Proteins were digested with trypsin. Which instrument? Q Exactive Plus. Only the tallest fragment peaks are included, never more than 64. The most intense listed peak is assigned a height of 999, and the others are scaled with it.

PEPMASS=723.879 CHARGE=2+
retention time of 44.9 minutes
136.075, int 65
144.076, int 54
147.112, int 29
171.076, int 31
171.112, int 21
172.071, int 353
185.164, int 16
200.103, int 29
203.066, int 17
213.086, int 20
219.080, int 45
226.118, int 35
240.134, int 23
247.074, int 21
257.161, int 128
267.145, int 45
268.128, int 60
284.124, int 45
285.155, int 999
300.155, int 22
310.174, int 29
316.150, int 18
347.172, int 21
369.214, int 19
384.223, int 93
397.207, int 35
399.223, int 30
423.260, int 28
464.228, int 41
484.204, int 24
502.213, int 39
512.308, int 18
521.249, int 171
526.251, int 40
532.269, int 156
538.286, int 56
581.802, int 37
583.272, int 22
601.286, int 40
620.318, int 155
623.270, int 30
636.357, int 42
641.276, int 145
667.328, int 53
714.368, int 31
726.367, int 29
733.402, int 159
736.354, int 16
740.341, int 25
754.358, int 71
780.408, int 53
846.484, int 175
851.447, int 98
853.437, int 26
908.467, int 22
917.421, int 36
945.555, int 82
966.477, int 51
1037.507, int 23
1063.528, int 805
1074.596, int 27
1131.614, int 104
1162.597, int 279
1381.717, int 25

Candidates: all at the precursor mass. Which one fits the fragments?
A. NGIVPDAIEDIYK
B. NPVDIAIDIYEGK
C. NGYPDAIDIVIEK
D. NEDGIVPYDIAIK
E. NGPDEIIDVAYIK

Answer: A
b and y ions matched: 14 for A, 2 for B, 2 for C, 1 for D and 3 for E.

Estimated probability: 99%
Peak labels: 136.075 -> imm(Y) | 144.076 -> a2 | 147.112 -> y1 | 171.112 -> int GI | 172.071 -> b2 | 213.086 -> int PD | 257.161 -> a3 | 267.145 -> b3-18 | 268.128 -> b3-17 | 284.124 -> int PDA | 285.155 -> b3 | 300.155 -> int DAI | 310.174 -> y2 | 384.223 -> b4 | 397.207 -> int PDAI | 423.260 -> y3 | 526.251 -> int PDAIE | 532.269 -> y9^2 | 538.286 -> y4 | 581.802 -> y10^2 | 641.276 -> int PDAIED | 780.408 -> y6 | 851.447 -> y7 | 966.477 -> y8 | 1063.528 -> y9 | 1162.597 -> y10